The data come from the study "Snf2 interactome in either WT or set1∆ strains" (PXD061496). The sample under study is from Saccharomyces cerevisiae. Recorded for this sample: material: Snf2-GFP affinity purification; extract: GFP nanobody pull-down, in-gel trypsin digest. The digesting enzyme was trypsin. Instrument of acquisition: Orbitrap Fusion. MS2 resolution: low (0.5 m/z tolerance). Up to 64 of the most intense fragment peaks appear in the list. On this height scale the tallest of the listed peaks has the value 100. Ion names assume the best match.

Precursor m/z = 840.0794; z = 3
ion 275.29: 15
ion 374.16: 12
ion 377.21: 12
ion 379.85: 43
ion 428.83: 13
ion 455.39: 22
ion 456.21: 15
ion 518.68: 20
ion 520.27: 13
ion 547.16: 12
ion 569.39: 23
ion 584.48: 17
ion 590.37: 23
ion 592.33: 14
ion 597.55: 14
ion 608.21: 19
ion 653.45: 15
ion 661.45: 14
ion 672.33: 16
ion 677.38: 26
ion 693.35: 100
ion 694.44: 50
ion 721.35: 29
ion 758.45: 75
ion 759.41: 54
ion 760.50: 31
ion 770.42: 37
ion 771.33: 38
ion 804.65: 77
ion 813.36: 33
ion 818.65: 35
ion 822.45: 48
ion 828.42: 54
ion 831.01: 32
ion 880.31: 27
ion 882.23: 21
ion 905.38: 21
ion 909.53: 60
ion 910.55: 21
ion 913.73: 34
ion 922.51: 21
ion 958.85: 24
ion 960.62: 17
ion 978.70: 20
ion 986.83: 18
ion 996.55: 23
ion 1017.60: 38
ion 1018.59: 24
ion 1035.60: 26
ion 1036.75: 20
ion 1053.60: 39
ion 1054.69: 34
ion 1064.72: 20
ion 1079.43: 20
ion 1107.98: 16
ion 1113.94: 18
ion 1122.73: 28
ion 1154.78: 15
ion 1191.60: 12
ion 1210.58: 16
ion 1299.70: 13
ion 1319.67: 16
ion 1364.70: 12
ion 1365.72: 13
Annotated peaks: 275.29 y2, 374.16 y3, 584.48 y5, 909.53 y8, 455.39 y8^2+, 996.55 y9, 1053.60 y10, 1154.78 y11, 922.51 y17^2+, 986.83 y18^2+, 1107.98 y20^2+, 547.16 b4, 1079.43 b8, 1364.70 b11, 1122.73 b20^2+, 1035.60 y10-18, 771.33 b6-17, 910.55 y8 iso1, 1036.75 y10-18 iso1
Best hit: (fo)-QM(ox)DQQLQYTALTGSPNNPLVQK, 0.85
Modifications: formylation on the N-terminus and oxidation on M2 | Chemical formula: C107H172N30O38S | Matched intensity: 25% | Backbone bonds with an ion: 11 of 21 | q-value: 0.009 | Protein: Actin-related protein 7 (ARP7, Q12406) | Observed mass: 2517.216 Da